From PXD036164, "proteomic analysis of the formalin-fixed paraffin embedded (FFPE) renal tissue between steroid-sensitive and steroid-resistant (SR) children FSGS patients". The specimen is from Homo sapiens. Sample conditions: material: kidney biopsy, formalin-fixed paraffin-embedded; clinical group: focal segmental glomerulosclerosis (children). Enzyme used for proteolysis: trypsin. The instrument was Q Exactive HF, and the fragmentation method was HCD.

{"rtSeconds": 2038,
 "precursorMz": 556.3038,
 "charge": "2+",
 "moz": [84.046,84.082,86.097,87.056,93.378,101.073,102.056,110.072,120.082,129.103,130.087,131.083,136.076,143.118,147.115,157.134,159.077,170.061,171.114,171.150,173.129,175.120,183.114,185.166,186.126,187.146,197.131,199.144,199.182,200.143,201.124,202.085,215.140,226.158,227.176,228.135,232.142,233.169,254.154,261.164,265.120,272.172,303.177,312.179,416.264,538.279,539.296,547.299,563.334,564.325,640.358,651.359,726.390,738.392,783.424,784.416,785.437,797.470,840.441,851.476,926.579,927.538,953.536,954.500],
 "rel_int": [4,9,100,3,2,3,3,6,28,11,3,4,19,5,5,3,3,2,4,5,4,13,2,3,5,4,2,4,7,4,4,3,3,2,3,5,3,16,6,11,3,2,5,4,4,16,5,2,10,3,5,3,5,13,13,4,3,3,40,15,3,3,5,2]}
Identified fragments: 175.120 y(1), 232.142 y(2), 303.177 y(3), 416.264 y(4), 563.334 y(5), 726.390 y(6), 783.424 y(7), 840.441 y(8), 953.536 y(9), 159.077 b(2), 254.154 b(3)-H2O, 131.083 a(2), 547.299 precursor-H2O²⁺, 143.118 internal IG-CO, 171.114 internal IG, 187.146 internal TI-CO, 197.131 internal TI-H2O, 215.140 internal TI, 228.135 internal IGG, 86.097 Imm-L/I, 120.082 Imm-F, 136.076 Imm-Y
Interpretation: GTIGGYFLAGR - 99%
Matched intensity: 57% | Bonds covered: 9 of 10 | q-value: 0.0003 | Observed mass: 1110.593 Da
Likely also present: FLLSLPEHR, charge 2, m/z 556.32; its peaks: 312.179 y(2), 538.279 y(4), 651.359 y(5), 738.392 y(6), 851.476 y(7)